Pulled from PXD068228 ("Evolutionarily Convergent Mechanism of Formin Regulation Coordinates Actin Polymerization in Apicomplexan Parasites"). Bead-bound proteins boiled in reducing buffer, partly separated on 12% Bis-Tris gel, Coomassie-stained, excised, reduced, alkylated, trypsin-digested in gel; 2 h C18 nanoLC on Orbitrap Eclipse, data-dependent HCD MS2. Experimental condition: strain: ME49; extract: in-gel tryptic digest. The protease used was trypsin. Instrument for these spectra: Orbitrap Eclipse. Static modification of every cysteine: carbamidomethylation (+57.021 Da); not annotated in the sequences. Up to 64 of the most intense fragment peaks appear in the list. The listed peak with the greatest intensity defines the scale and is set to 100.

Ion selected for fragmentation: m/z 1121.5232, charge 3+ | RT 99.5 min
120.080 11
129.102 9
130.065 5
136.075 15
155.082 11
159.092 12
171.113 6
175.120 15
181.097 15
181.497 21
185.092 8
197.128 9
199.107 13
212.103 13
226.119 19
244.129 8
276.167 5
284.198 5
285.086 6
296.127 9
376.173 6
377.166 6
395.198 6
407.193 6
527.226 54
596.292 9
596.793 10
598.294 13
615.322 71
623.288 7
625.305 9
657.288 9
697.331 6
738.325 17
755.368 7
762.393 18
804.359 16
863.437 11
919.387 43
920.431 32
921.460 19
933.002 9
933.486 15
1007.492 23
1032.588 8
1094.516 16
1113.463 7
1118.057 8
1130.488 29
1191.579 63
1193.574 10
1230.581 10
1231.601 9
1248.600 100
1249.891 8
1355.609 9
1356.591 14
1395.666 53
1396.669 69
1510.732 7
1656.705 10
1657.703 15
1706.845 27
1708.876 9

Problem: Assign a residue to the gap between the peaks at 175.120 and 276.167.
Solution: It works out to 101.047, which fits threonine (T) (residue mass 101.048).

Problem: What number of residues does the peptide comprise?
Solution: It contains 30 residues.

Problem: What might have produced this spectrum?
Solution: KDYSYFDPNPGAWDPTLFGPSSGTFPQNTR (99%)

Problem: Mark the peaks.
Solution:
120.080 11 F immonium
129.102 9 n/a
130.065 5 n/a
136.075 15 Y immonium
155.082 11 internal-PG
159.092 12 W immonium
171.113 6 internal-PT-CO
175.120 15 y1
181.097 15 internal-PT-H2O
181.497 21 n/a
185.092 8 internal-PS
197.128 9 n/a
199.107 13 internal-PT
212.103 13 internal-PN
226.119 19 b2-H2O
244.129 8 b2
276.167 5 y2
284.198 5 n/a
285.086 6 n/a
296.127 9 n/a
376.173 6 n/a
377.166 6 n/a
395.198 6 n/a
407.193 6 b3
527.226 54 internal-PGAWD
596.292 9 y11(2+)
596.793 10 y11(2+) isotope
598.294 13 y5-NH3
615.322 71 y5
623.288 7 n/a
625.305 9 n/a
657.288 9 b5
697.331 6 n/a
738.325 17 n/a
755.368 7 n/a
762.393 18 y6
804.359 16 b6
863.437 11 y7
919.387 43 b7
920.431 32 n/a
921.460 19 n/a
933.002 9 n/a
933.486 15 n/a
1007.492 23 y9
1032.588 8 n/a
1094.516 16 y10
1113.463 7 b9-NH3
1118.057 8 n/a
1130.488 29 b9
1191.579 63 y11
1193.574 10 n/a
1230.581 10 y12-H2O
1231.601 9 n/a
1248.600 100 y12
1249.891 8 n/a
1355.609 9 n/a
1356.591 14 n/a
1395.666 53 y13
1396.669 69 y13 isotope
1510.732 7 n/a
1656.705 10 b14
1657.703 15 b14 isotope
1706.845 27 y16
1708.876 9 n/a

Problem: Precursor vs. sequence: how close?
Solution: Theoretical m/z 1121.5178; mass error +4.8 ppm.